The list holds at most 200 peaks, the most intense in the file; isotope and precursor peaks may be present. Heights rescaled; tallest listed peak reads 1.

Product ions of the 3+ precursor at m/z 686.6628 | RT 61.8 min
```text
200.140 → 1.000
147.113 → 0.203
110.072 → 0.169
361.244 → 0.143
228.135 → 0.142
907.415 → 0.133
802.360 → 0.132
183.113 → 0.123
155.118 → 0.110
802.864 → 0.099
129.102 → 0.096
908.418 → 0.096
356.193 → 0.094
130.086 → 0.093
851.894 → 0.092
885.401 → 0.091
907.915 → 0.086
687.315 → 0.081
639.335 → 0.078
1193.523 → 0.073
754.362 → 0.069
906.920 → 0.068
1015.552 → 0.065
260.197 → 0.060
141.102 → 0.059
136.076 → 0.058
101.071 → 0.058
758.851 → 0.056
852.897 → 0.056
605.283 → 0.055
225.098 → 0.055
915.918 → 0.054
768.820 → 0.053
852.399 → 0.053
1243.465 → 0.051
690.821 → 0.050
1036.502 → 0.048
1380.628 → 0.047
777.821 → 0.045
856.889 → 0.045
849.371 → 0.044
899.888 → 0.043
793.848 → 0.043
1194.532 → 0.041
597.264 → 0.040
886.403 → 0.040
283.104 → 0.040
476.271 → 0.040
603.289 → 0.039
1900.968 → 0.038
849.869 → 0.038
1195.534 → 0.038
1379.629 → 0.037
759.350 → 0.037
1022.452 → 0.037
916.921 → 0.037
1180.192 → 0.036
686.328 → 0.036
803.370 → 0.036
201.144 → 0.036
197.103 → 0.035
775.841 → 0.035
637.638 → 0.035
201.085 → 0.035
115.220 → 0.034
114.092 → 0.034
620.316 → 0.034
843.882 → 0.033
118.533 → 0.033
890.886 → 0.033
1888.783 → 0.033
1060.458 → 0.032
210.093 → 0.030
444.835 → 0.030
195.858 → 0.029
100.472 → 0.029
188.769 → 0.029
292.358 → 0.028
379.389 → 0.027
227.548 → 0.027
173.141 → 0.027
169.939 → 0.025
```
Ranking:
1) NIQVSHSVGNHMDYDTLK 99%
PTMs: none; Calculated mass: 2056.9636 Da; Precursor mass error: +1.4 ppm; Intensity explained: 71%; Bond coverage: 14 of 17; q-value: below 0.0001; Precursor neutral mass: 2056.967 Da; Order not shown by the fragments: N1-I2, S7-V8, G9-N10
Fragment ions:
- immonium Q, 101.07
- immonium H, 110.07
- y1-H2O, 129.10
- y1-NH3, 130.09
- immonium Y, 136.08
- y1, 147.11
- int(SH-CO), 197.10
- a2, 200.14
- a2 13C, 201.14
- int(SH), 225.10
- b2, 228.14
- y2, 260.20
- b3, 356.19
- y3, 361.24
- y4, 476.27
- y10 2+, 597.26
- y5, 639.34
- y6, 754.36
- y13 2+, 758.85
- y13 2+ 13C, 759.35
- y14-NH3 2+, 793.85
- y14 2+, 802.36
- y14 2+ 13C, 802.86
- y14 2+ 13C2, 803.37
- b15 2+, 849.37
- b15 2+ 13C, 849.87
- y15 2+, 851.89
- y15 2+ 13C, 852.40
- y15 2+ 13C2, 852.90
- y7, 885.40
- y7 13C, 886.40
- b16-H2O 2+, 890.89
- b16 2+, 899.89
- y16-H2O 2+, 906.92
- y16-NH3 2+, 907.42
- y16-NH3 2+ 13C, 907.92
- y16-NH3 2+ 13C2, 908.42
- y16 2+, 915.92
- y8, 1022.45
- y10, 1193.52
- y10 13C, 1194.53
- y10 13C2, 1195.53
- y12, 1379.63
- y12 13C, 1380.63

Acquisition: Sample conditions: organism: Arabidopsis thaliana; strain: Col-0; material: purified chloroplasts from rosette leaves; time: about 9 weeks after sowing; medium: potting mix, short day (10 h light); extract: PreOmics iST lysis, S-trap tryptic digest. Enzyme: trypsin. Acquisition details: instrument Q Exactive HF, fragmentation HCD.